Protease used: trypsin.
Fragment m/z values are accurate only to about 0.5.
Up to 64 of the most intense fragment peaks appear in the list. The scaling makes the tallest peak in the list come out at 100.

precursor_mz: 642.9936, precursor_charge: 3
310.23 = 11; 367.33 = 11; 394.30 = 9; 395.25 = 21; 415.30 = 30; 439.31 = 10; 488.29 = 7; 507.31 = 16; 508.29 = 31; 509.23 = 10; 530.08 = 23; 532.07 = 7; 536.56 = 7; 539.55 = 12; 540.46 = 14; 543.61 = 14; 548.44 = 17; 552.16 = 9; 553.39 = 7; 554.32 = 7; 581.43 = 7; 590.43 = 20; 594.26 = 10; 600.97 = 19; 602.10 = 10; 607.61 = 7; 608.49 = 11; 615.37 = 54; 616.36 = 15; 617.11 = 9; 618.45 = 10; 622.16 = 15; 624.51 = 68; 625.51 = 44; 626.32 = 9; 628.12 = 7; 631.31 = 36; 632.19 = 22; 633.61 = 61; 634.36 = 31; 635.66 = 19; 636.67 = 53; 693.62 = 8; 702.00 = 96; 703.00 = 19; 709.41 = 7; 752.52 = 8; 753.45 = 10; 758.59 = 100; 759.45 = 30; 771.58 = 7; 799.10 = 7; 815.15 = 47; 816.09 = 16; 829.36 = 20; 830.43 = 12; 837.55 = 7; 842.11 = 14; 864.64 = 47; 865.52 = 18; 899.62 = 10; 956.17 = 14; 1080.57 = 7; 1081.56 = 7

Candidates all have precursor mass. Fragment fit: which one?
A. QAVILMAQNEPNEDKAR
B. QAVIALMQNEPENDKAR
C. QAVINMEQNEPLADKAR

Option A: QAVILMAQNEPNEDKAR. Matched b and y fragment ions: 11 for A, 8 for B and 6 for C.

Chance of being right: 99%
Peak labels:
394.30,b4-H2O
415.30,y7^2
507.31,b5-H2O
508.29,b5-NH3
509.23,b5-NH3 isotope
536.56,y9^2
600.97,y10^2
618.45,y5
636.67,y11^2
702.00,y12^2
709.41,b7-H2O
758.59,y13^2
815.15,y14^2
829.36,y7
830.43,y7 isotope
837.55,b8-H2O
864.64,y15^2
1080.57,b10-H2O
1081.56,b10-NH3